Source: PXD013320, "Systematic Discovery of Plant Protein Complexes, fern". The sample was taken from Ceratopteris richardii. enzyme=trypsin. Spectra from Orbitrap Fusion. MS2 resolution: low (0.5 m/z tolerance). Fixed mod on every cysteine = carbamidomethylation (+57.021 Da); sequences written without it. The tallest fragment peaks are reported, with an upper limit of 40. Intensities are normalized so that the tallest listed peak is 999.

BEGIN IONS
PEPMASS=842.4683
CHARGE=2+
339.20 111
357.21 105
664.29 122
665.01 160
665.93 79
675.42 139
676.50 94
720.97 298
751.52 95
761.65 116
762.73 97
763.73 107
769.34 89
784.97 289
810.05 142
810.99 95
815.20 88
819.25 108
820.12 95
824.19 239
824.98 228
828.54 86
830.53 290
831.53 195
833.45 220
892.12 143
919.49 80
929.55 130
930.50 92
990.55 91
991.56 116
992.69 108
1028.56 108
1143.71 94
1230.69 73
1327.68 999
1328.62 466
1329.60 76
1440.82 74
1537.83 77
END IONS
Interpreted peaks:
b3-18 339.20
b3 357.21
y13^2 664.29
y14^2 720.97
y15^2 784.97
y8 830.53
y8 isotope 831.53
parent-18^2 833.45
y9 929.55
y9 isotope 930.50
y10 1028.56
y11 1143.71
y12 1230.69
y13 1327.68
y13 isotope 1328.62
y14 1440.82
b15 1537.83
Sequences that fit: {"DKLPSDVVGNIQSAIK": "99%"}
Modified residues: none; Chemical formula: C73H126N20O25; Calculated mass: 1682.9203 Da; Precursor mass error: +1.0 ppm; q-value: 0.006; Protein match: Uncharacterized protein (KP509_08G030000, A0A8T2UF86); Protein positions: 612-627; Taxon: Ceratopteris richardii